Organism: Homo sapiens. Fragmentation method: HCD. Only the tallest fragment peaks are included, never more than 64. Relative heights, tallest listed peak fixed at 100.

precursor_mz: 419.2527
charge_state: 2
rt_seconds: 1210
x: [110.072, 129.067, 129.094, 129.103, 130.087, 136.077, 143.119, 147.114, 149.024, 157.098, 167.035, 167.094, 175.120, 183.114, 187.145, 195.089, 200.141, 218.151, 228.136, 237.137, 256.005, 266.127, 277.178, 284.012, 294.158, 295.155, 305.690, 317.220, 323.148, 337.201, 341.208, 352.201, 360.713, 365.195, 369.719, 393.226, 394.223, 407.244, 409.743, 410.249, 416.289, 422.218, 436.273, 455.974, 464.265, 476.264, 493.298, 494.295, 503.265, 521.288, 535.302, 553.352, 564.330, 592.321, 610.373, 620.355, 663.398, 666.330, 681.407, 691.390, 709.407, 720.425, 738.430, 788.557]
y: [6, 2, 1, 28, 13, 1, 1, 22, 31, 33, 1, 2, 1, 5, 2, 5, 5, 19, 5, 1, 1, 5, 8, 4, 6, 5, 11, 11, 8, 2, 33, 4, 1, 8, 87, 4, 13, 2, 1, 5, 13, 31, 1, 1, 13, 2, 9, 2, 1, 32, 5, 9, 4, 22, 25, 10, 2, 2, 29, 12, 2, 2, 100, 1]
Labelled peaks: imm. H 110.072, int. GA 129.067, a2 129.103, y1-NH3 130.087, y1 147.114, b2 157.098, int. GH-CO 167.094, int. GH 195.089, a3 200.141, y2 218.151, b3 228.136, int. HV 237.137, int. AGH 266.127, y5 2+ 277.178, int. GHV 294.158, y6 2+ 305.690, y3 317.220, int. GAGH 323.148, y7 2+ 341.208, int. AGHV 365.195, y8 2+ 369.719, int. GHVV 393.226, a5 394.223, int. HVVA 407.244, precursor-H2O 2+ 410.249, y4 416.289, b5 422.218, b6 521.288, y5 553.352, y6 610.373, b7 620.355, a8 663.398, y7 681.407, b8 691.390, y8 738.430
Likeliest peptide: VGAGHVVAK (very strong)
Modifications: none; Molecular formula: C37H64N12O10; Mass error: +4.8 ppm; Intensity explained: 83%